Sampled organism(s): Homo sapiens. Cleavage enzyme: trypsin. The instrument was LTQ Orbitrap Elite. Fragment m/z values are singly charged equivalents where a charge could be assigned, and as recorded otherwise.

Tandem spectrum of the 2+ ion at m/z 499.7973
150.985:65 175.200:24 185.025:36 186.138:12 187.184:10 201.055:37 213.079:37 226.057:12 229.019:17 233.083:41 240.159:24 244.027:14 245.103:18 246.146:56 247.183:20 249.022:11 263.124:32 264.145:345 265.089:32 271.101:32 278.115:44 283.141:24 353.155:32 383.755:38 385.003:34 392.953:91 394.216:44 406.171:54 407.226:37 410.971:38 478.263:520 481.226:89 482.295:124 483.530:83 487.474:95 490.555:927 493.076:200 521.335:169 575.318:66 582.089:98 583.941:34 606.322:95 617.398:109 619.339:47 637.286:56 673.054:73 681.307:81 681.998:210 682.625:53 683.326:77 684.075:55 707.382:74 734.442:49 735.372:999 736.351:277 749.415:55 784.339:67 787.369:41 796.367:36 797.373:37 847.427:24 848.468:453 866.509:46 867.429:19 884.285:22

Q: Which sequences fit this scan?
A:
1. SR[+6.0201]LDQELK[+4.0251] [0.99]

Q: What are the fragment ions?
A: 521.335 y_4 | 749.415 y_6 | 478.263 b_4 | 606.322 b_5 | 735.372 b_6 | 848.468 b_7 | 619.339 y_5-NH3 | 707.382 a_6

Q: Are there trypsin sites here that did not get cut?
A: No.

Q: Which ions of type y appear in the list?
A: y4 and y6.

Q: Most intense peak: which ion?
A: At m/z 735.372: b_6, corresponding to the first 6 residues (SRLDQE), charge 1+.

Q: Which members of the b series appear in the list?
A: b4, b5, b6 and b7.